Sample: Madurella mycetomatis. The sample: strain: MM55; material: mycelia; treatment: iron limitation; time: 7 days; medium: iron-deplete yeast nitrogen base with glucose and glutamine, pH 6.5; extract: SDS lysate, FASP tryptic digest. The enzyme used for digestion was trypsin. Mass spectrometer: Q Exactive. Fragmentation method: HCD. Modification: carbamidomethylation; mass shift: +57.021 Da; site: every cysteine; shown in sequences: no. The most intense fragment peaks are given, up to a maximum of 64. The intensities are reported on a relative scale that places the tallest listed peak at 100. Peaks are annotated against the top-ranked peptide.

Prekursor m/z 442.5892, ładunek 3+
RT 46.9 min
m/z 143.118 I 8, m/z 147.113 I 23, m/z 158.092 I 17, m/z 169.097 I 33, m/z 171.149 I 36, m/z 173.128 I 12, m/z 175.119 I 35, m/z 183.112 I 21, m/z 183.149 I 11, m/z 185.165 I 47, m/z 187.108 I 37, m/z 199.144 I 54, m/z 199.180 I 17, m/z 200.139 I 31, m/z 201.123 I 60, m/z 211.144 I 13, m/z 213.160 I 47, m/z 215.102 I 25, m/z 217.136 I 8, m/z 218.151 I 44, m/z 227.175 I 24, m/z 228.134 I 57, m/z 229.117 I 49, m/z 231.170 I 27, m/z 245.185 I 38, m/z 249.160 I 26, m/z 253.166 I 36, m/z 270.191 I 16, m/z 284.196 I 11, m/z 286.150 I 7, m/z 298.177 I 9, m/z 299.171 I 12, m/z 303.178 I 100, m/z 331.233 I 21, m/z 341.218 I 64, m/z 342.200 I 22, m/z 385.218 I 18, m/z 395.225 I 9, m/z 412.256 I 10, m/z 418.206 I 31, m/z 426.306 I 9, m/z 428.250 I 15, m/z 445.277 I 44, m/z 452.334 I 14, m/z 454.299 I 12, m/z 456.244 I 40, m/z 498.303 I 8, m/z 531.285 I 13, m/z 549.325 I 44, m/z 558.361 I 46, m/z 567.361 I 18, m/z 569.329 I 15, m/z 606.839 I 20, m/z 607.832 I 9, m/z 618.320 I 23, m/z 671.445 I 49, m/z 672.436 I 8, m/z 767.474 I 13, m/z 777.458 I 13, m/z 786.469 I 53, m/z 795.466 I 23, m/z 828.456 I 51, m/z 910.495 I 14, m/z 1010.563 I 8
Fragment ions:
  158.092 y1-NH3
  175.119 y1
  201.123 a2
  229.117 b2
  286.150 y3-NH3
  298.177 b5²⁺
  303.178 y3
  342.200 b3
  385.218 DLR internal
  418.206 y4
  498.303 b4
  531.285 y5
  549.325 y10²⁺
  606.839 y11²⁺
  618.320 y6
  767.474 a7
  777.458 b7-H2O
  795.466 b7
  828.456 y8
Peptide call: LDLRPLSLDGAR
Certainty: 0.99
Mods: none | Elemental formula: C57H100N18O18 | Precursor mass error: -0.4 ppm | Intensity explained: 32% | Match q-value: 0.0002 | Organism: Madurella mycetomatis | Specificity: one end was not made by the enzyme